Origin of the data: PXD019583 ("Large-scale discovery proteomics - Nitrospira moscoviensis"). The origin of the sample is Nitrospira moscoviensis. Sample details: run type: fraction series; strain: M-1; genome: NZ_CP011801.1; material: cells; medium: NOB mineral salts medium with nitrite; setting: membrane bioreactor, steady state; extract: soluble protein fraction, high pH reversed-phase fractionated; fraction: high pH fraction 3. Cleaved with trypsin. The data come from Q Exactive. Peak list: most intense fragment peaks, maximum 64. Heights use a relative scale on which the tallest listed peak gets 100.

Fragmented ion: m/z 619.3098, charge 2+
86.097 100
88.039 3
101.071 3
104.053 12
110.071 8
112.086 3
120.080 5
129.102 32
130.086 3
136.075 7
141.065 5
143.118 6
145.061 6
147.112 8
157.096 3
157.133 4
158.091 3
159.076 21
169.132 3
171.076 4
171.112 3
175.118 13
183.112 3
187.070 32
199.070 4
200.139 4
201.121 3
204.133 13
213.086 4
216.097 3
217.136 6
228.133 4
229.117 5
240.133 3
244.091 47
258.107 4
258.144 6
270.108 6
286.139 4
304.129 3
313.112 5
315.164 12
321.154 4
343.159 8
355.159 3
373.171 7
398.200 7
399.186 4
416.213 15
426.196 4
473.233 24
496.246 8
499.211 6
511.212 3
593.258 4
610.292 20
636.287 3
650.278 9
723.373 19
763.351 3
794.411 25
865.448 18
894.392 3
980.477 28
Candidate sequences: {"SGIDAALNGTYR": "firm, 99%"}
Modified residues: none; Monoisotopic mass: 1236.6099 Da; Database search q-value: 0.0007; Neutral mass: 1236.605 Da; Peptide ends: one end was not made by the enzyme
Annotation:
86.097 100 Imm-L/I
88.039 3 Imm-D
101.071 3 none
104.053 12 none
110.071 8 none
112.086 3 Imm-R-17
120.080 5 none
129.102 32 none
130.086 3 none
136.075 7 Imm-Y
141.065 5 int GT-18
143.118 6 int GI-28
145.061 6 b2
147.112 8 none
157.096 3 none
157.133 4 none
158.091 3 y1-17
159.076 21 int GT
169.132 3 none
171.076 4 none
171.112 3 int GI
175.118 13 y1
183.112 3 none
187.070 32 int DA
199.070 4 none
200.139 4 int LN-28
201.121 3 int ID-28
204.133 13 none
213.086 4 none
216.097 3 none
217.136 6 none
228.133 4 int LN
229.117 5 int ID
240.133 3 b3-18
244.091 47 none
258.107 4 int DAA
258.144 6 b3
270.108 6 none
286.139 4 int GID
304.129 3 none
313.112 5 none
315.164 12 none
321.154 4 y2-17
343.159 8 none
355.159 3 b4-18
373.171 7 b4
398.200 7 none
399.186 4 none
416.213 15 none
426.196 4 b5-18
473.233 24 none
496.246 8 y4
499.211 6 none
511.212 3 none
593.258 4 y5-17
610.292 20 y5
636.287 3 none
650.278 9 none
723.373 19 y6
763.351 3 none
794.411 25 y7
865.448 18 y8
894.392 3 none
980.477 28 y9